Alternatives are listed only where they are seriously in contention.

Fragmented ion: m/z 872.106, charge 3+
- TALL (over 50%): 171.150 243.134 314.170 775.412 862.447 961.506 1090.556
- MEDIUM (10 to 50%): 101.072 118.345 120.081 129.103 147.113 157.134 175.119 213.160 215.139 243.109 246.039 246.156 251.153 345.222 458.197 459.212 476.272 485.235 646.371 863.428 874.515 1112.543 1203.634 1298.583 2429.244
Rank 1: unknown

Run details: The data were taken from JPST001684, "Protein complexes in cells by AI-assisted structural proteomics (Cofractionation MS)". Species of origin: Bacillus subtilis subsp. subtilis str. 168. Sample conditions: strain: 168. Digestion: trypsin. Spectra were acquired on Q Exactive.